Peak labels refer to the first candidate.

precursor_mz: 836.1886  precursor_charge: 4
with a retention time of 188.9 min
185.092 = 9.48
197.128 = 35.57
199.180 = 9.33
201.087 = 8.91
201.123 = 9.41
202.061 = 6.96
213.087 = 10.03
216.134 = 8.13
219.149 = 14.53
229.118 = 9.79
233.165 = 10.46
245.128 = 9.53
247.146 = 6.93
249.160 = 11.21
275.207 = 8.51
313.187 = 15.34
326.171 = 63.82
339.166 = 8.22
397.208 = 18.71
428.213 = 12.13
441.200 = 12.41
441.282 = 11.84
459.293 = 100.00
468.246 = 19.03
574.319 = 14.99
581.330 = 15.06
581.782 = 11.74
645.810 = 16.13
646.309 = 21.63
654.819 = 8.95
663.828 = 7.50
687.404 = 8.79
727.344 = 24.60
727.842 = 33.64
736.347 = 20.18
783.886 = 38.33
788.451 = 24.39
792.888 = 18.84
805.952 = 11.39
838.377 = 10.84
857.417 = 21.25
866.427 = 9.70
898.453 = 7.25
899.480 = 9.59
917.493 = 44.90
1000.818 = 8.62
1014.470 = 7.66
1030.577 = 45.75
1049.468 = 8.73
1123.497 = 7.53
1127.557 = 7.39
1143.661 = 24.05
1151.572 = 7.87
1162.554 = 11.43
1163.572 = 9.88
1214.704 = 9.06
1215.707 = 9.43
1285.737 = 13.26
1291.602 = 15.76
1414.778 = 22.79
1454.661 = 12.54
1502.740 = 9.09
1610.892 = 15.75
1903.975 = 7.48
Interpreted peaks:
- 185.09: internal-PS
- 197.13: internal-PV
- 201.09: internal-EA
- 201.12: internal-DL-28
- 213.09: b2-17
- 216.13: internal-SK
- 229.12: internal-DL
- 245.13: internal-FP
- 275.21: y2
- 313.19: internal-PSK
- 326.17: internal-PVE
- 397.21: internal-PVEA
- 428.21: internal-DPSK
- 441.20: b4-17
- 441.28: y4-18
- 459.29: y4
- 468.25: internal-PVEAA
- 574.32: y5
- 581.33: internal-PVEAAL
- 581.78: b10-17^2
- 645.81: b11-18^2
- 646.31: b11-17^2
- 654.82: b11^2
- 687.40: y6
- 727.34: b12-18^2
- 727.84: b12-18^2 iso1
- 736.35: b12^2
- 783.89: b13-18^2
- 788.45: y7
- 792.89: b13^2
- 805.95: y15^2
- 838.38: b7-17
- 857.42: b14-18^2
- 866.43: b14^2
- 899.48: y8-18
- 917.49: y8
- 1030.58: y9
- 1049.47: b9-17
- 1143.66: y10
- 1162.55: b10-17
- 1214.70: y11
- 1215.71: y11 iso1
- 1285.74: y12
- 1291.60: b11-17
- 1414.78: y13
- 1454.66: b12-17
- 1610.89: y15
Potential peptides:
  QTDLLM(ox)HPNIEYLFPVEAALLETIDPSKK: 99%
Chemical formula: C152H241N35O47S; Theoretical neutral mass: 3340.7265 Da; Mass error: -0.4 ppm; Intensity explained: 86%; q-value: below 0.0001; Source protein: DNA polymerase III, delta subunit, putative (CT1606, Q8KC20); Protein's organism: Chlorobaculum tepidum

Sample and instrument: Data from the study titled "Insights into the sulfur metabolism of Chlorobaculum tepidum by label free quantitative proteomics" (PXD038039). In terms of species, the sample is from Chlorobaculum tepidum TLS. Sample conditions: material: whole cell lysate; time: 40 hours post incubation. Peptides were generated by digestion with trypsin. The spectra were recorded with HCD fragmentation.